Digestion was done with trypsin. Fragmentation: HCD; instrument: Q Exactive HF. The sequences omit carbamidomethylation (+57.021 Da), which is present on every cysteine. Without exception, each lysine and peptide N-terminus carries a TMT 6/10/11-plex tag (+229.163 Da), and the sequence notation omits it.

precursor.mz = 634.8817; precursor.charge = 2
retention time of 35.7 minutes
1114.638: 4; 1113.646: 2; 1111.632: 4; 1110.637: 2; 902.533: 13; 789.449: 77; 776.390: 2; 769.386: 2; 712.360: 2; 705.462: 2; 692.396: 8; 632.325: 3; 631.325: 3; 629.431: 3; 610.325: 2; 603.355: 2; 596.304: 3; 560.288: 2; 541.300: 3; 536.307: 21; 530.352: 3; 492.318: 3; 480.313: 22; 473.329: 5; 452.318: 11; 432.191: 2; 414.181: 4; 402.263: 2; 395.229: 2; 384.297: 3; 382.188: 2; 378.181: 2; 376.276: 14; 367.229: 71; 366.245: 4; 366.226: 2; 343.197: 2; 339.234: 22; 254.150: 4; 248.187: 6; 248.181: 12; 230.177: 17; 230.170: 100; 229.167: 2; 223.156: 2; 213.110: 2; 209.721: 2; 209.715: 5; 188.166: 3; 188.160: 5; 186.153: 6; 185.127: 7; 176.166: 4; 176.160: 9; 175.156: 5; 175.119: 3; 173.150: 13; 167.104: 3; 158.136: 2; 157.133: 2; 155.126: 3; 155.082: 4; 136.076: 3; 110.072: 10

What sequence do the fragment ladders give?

The precursor at m/z 634.8817 with charge 2+ has a neutral mass of 1267.749 Da.

Start at 19.018 (water plus a proton) and follow the y series from the C-terminus:
y1 376.276: +357.258 = K(+229.16)
y2 536.307: +160.031 = C(+57.02)
y ion 692.396: +156.089 = possibly R, or G + V
y ion 789.449: +97.053 = P
y ion 902.533: +113.084 = L/I
Last y ion to MH+: 366.22 = H with the terminal +229.16

b ions read from the N-terminal end; the starting point is a proton (1.007):
b1 367.229: +366.222 = H with the terminal +229.16
b2 480.313: +113.084 = L/I

The steps fix HLP[156.089]CK, where a mass stands for residues that they leave open. Read L as L or I.

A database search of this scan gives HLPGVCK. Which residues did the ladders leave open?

Gap 156.089 -> GV (156.090)
Peptide mass: 1267.748 Da (calculated).

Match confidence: fairly confident, 95%
Peaks accounted for: 376.276 [y1 +K], 536.307 [y2 +C], 692.396 [y4 +GV], 789.449 [y5 +P], 395.229 [y5^2+], 902.533 [y6 +L], 367.229 [b1 +H], 480.313 [b2 +L], 339.234 [a1], 452.318 [a2], 155.082 [PG internal], 254.150 [PGV internal], 414.181 [PGVC internal], 110.072 [immonium H], 230.170 [cleaved tag]